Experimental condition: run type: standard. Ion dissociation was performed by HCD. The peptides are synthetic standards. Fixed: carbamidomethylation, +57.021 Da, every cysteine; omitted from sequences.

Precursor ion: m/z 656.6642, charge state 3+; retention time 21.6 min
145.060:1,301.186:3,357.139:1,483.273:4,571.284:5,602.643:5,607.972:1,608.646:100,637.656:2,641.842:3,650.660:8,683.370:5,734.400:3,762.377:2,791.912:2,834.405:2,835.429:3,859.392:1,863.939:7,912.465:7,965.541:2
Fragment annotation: 301.186 y3+ +GPK, 683.370 y7+, 965.541 y10+ +PGK, 483.273 y10++, 641.842 y13++ +PGY, 734.400 y15++ +GK, 791.912 y16++ +D, 835.429 y17++ +S, 863.939 y18++ +G, 912.465 y19++ +P, 608.646 y19+++, 637.656 y20+++ +S, 145.060 b2+ +GS, 834.405 b18++, 650.660 precursor-H2O+++, 357.139 int. PGSD
Candidate: GSPGSDGKPGYPGKPGLDGPK
Assignment confidence: 90%
Alternatives: none in contention
Formula: C86H134N24O29
Calculated mass: 1966.9749 Da
Share of listed intensity explained: 92%
Bonds covered: 10 of 20
Measured neutral mass: 1966.971 Da